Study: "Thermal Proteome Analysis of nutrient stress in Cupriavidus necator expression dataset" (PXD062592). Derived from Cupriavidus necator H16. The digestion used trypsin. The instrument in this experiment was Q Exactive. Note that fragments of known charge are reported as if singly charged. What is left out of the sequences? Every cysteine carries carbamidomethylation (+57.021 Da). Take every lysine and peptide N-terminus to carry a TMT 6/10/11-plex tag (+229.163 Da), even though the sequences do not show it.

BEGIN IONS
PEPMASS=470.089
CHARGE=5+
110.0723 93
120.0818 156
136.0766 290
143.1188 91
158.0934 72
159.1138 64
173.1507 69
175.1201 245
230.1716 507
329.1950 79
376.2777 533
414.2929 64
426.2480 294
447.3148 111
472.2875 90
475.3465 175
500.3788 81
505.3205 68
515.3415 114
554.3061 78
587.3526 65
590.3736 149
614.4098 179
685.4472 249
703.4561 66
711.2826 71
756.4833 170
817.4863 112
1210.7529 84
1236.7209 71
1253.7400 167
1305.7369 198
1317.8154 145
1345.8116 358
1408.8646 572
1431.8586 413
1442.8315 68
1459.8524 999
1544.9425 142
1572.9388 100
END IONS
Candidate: KDDKGNNIALDVK
P(correct): 99%
Mods: only the fixed ones
Calculated monoisotopic mass: 2345.4090 Da
Explained intensity: 55%
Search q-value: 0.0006
Species: Cupriavidus necator
Residues the ladder does not order: K1-D3, K4-N6
Fragment matches:
230.1716,whole tag
376.2777,y1
475.3465,y2
590.3736,y3
685.4472,y4-H2O
703.4561,y4
756.4833,y5-H2O
817.4863,b3
1317.8154,a6
1345.8116,b6
1431.8586,a7
1442.8315,b7-NH3
1459.8524,b7
1544.9425,a8
1572.9388,b8